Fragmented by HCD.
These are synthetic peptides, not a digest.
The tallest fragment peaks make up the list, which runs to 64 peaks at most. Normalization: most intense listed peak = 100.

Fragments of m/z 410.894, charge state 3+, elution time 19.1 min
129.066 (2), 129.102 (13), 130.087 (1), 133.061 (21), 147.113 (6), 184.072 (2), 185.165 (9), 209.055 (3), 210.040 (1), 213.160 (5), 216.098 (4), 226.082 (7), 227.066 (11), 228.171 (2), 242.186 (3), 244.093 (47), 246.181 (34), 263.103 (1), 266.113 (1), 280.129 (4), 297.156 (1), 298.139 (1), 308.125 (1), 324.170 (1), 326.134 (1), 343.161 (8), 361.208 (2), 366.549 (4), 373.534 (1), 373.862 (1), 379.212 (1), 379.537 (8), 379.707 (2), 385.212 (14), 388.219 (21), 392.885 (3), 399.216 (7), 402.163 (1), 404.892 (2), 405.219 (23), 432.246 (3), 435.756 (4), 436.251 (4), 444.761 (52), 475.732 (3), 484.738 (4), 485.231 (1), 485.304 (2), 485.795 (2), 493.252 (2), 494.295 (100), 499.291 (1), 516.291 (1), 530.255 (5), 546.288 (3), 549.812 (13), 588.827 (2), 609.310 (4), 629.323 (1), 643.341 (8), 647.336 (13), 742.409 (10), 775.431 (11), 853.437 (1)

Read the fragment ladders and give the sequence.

From precursor m/z 410.894 and charge 3+, the neutral mass comes to 1229.660 Da.

Beginning at water plus a proton (19.018), read the y ions from the C-terminus:
y1 147.113: +128.095 = K
y2 246.181: +99.068 = V
y3 361.208: +115.027 = D
y4 432.246: +71.038 = A
y5 546.288: +114.042 = N
y6 647.336: +101.048 = T
y7 775.431: +128.095 = K
The last y ion falls 455.24 short of MH+, which corresponds to an unresolved gap

b ions, from the N-terminus, starting at a proton (1.007):
b2 244.093: +243.086 = possibly D + Q, or E + N, or G + W (order not shown)
b3 343.161: +99.068 = V

Between the cleavages of b 343.161 and y 775.431, by the precursor mass: 113.08 = L/I

The steps fix <gap 243.086>VLKTNADVK, where a mass stands for residues that they leave open. Mass does not tell L from I, so L stands for either.

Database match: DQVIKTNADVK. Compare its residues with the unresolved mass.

243.086 = DQ (calculated 243.086)
The whole peptide comes to 1229.662 Da, against 1229.660 measured.

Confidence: firm, 99%
Marked peaks: y9^2 494.295, y8^2 444.761, b2 244.093, y2 246.181, prec-NH3^3 405.219, y7^2 388.219, y1-H2O 129.102, y6 647.336, y10-NH3^2 549.812, b2-NH3 227.066, y7 775.431, internal VI-CO 185.165, b3 343.161, b2-H2O 226.082, y1 147.113, internal VI 213.160, b9-NH3^2 484.738, y8-H2O^2 435.756, a2 216.098, y8-NH3^2 436.251, y4 432.246, y5 546.288, internal IK 242.186, y3 361.208, y7-NH3^2 379.707, y2-H2O 228.171, prec-H2O^3 404.892, b9^2 493.252, y1-NH3 130.087, y6-H2O 629.323, internal TNAD 402.163, y7-H2O^2 379.212, b3-NH3 326.134, b8-NH3 853.437, y6^2 324.170